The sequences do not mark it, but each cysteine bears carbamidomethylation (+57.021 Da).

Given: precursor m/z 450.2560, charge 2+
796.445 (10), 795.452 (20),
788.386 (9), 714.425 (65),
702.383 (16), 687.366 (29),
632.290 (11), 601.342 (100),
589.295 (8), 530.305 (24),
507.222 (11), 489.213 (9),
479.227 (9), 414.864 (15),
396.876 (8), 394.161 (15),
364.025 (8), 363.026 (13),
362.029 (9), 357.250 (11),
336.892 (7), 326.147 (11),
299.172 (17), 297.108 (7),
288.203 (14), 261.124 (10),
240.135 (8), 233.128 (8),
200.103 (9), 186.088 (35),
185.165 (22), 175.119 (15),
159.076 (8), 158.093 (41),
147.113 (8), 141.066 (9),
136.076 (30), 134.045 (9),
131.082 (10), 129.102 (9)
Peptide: NAIANQLR (near certain)
PTMs: none
Elemental formula: C37H66N14O12
Theoretical neutral mass: 898.4985 Da
Error: -1.1 ppm
Source protein: CCR4-NOT transcription complex subunit 1 (CNOT1, A5YKK6)
Location: 2268-2275
Species: Homo sapiens
Measured neutral mass: 898.497 Da
Residues the ladder does not order: N1-A2, N5-Q6
Peak annotations:
y1	175.119
y2	288.203
y4	530.305
y5	601.342
y6	714.425
b2	186.088
b3	299.172
a2	158.093

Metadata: Origin (species): Homo sapiens. The experiment used HCD for fragmentation.